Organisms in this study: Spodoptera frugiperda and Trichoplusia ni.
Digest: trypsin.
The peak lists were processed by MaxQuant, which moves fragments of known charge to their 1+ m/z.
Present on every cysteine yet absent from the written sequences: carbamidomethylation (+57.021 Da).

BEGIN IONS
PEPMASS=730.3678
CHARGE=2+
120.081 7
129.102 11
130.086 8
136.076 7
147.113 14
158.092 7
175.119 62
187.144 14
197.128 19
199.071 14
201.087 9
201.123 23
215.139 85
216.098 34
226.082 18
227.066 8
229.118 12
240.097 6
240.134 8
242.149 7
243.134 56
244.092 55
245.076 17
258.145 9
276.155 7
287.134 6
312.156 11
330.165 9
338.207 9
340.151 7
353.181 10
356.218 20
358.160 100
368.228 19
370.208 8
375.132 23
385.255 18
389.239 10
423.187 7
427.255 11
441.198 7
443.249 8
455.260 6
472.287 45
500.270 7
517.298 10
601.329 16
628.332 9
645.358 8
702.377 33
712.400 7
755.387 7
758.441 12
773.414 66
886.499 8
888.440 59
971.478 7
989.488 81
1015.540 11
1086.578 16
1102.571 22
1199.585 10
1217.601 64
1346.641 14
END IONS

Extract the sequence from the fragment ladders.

The precursor appears at m/z 730.3678 with charge 2+; its neutral mass is 1458.721 Da.

y ladder as read from the C-terminus, with water plus a proton (19.018) as the base:
y1 175.119: +156.101 = R
y3 385.255: +210.136 = a gap that fits L/I + P (order open)
y4 472.287: +87.032 = S
y5 601.329: +129.042 = E
y6 702.377: +101.048 = T
y7 773.414: +71.037 = A
y8 888.440: +115.026 = D
y9 989.488: +101.048 = T
y10 1102.571: +113.083 = L/I
y11 1217.601: +115.030 = D
y12 1346.641: +129.040 = E
Whole peptide (MH+) minus the last y ion: 113.09 = L/I

b series (read from the N-terminus; start 1.007, a proton):
b2 243.134: +242.127 = a gap that fits E + L/I, or K + N (order open)
b3 358.160: +115.026 = D

That gives LEDLTDATES[gap 210.136]R; these steps do not settle the rest. L stands for leucine or isoleucine, which have the same mass.

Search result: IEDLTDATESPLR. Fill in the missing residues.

PL weighs 210.137, for the gap of 210.136.
Its calculated mass is 1458.720 Da, and the precursor gives 1458.721.

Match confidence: 99%
Annotated peaks:
m/z 158.092: y1-NH3
m/z 175.119: y1
m/z 201.123: internal DL-CO
m/z 215.139: a2
m/z 227.066: internal ED-H2O
m/z 229.118: internal DL
m/z 243.134: b2
m/z 245.076: internal ED
m/z 330.165: a3
m/z 340.151: b3-H2O
m/z 358.160: b3
m/z 368.228: y3-NH3
m/z 385.255: y3
m/z 455.260: y4-NH3
m/z 472.287: y4
m/z 601.329: y5
m/z 702.377: y6
m/z 773.414: y7
m/z 888.440: y8
m/z 971.478: y9-H2O
m/z 989.488: y9
m/z 1102.571: y10
m/z 1199.585: y11-H2O
m/z 1217.601: y11
m/z 1346.641: y12